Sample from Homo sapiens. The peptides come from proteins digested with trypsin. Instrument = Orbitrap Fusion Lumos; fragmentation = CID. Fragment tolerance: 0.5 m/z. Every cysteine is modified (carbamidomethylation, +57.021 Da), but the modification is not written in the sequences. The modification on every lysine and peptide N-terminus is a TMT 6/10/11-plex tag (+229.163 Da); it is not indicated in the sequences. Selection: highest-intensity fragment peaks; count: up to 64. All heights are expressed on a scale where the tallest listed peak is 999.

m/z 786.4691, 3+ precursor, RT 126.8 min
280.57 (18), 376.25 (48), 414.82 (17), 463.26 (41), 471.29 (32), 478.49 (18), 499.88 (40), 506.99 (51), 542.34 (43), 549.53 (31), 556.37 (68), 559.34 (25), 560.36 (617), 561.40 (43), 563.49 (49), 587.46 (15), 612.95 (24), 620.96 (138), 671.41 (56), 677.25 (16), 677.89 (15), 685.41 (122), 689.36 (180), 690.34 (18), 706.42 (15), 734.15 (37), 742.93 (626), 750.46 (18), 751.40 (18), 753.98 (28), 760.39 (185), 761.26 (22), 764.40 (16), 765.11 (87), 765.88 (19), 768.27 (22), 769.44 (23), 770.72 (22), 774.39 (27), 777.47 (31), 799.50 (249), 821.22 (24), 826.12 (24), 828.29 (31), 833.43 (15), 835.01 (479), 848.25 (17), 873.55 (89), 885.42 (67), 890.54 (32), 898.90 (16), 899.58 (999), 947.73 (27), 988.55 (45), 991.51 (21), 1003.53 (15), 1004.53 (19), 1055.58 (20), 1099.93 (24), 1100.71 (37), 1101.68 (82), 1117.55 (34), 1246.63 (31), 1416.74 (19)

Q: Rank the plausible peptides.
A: KLQLGIEEDLAEPSK 0.99

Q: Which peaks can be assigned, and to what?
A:
m/z 376.25: y1
m/z 463.26: y2
m/z 471.29: b4++
m/z 499.88: b5++
m/z 542.34: y3-H2O
m/z 556.37: b6++
m/z 560.36: y3
m/z 561.40: y3 iso1
m/z 620.96: b7++
m/z 685.41: b8++
m/z 689.36: y4
m/z 690.34: y4 iso1
m/z 742.93: b9++
m/z 760.39: y5
m/z 761.26: y5 iso1
m/z 765.11: y12++
m/z 799.50: b10++
m/z 826.12: b11-H2O++
m/z 835.01: b11++
m/z 873.55: y6
m/z 890.54: b12-H2O++
m/z 899.58: b12++
m/z 988.55: y7
m/z 991.51: b14++
m/z 1117.55: y8
m/z 1246.63: y9
m/z 1416.74: y11

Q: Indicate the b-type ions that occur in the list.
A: b4, b5, b6, b7, b8, b9, b10, b11, b12 and b14.